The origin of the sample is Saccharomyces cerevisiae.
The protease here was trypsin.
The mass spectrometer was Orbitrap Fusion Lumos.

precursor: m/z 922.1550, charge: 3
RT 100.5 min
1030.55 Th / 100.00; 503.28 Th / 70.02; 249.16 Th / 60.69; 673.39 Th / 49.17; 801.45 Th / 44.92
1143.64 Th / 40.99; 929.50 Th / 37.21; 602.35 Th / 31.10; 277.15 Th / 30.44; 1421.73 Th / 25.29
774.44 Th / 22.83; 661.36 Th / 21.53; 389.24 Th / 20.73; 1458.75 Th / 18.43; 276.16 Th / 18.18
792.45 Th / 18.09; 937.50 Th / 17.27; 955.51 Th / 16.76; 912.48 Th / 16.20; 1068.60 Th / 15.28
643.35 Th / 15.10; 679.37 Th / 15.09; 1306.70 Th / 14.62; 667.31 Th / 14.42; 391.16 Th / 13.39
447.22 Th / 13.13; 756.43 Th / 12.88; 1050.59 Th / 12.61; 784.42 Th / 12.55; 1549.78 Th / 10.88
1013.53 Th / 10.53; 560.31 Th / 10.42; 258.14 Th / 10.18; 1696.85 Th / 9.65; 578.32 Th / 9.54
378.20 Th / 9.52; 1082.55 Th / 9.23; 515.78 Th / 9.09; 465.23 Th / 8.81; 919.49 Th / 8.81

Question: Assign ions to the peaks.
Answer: 249.16 (a2), 258.14 (y2-H2O), 276.16 (y2), 277.15 (b2), 378.20 (internal TLY), 389.24 (y3), 391.16 (internal FQD), 447.22 (b4-H2O), 465.23 (b4), 503.28 (y4), 515.78 (y9++), 560.31 (b5-H2O), 578.32 (b5), 602.35 (y5), 661.36 (b6-H2O), 673.39 (y6), 679.37 (b6), 774.44 (b7-H2O), 784.42 (y7-NH3), 792.45 (b7), 801.45 (y7), 912.48 (y8-NH3), 929.50 (y8), 937.50 (b8-H2O), 955.51 (b8), 1013.53 (y9-NH3), 1030.55 (y9), 1050.59 (b9-H2O), 1068.60 (b9), 1143.64 (y10), 1306.70 (y11), 1421.73 (y12), 1458.75 (b12), 1549.78 (y13), 1696.85 (y14)

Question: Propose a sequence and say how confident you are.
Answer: YISTLTLYLFQDYLTQQAVNLEK (very high)

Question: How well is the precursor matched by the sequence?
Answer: Against the calculated m/z of 922.1530, the error is +2.2 ppm.